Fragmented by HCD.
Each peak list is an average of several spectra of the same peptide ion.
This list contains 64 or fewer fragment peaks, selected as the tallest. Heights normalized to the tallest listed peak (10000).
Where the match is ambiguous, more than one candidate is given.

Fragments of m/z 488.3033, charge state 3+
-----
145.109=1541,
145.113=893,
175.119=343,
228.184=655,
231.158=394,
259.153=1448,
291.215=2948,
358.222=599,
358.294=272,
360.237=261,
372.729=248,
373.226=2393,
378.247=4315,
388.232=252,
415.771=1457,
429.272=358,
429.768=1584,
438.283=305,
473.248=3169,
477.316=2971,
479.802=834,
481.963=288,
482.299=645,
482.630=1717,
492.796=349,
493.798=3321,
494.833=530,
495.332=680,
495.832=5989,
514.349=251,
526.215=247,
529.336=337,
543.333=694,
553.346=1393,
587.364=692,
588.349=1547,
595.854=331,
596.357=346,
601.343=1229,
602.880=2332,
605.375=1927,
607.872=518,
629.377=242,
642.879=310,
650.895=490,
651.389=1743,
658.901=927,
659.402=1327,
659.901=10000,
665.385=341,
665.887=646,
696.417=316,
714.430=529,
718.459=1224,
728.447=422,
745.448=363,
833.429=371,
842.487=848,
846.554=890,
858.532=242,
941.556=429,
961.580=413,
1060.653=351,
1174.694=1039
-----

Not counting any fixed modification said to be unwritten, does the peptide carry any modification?
Yes. On the peptide: an iTRAQ 4-plex tag on the N-terminus, an iTRAQ 4-plex tag on K4 and an iTRAQ 4-plex tag on K9.

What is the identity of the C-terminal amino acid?
K, that is, lysine.

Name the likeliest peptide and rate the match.
(itraq4)-NVDK(itraq4)IQVSK(itraq4)
Probability correct: 0.99
Competing matches: none close

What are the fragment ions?
- 291.215: y1
- 378.247: y2
- 477.316: y3
- 605.375: y4
- 718.459: y5
- 495.832: y6++
- 553.346: y7++
- 602.880: y8++
- 259.153: b1
- 358.222: b2
- 473.248: b3
- 745.448: b4
- 373.226: b4++
- 858.532: b5
- 429.768: b5++
- 493.798: b6++
- 543.333: b7++
- 360.237: y2-H2O
- 587.364: y4-H2O
- 588.349: y4-NH3
- 231.158: a1
- 482.299: prec-H2O+++
- 482.630: prec-NH3+++
- 388.232: int(DK(itraq4))
- 514.349: int(K(itraq4)IQ)
- 629.377: int(DK(itraq4)IQ)
- 145.109: intact tag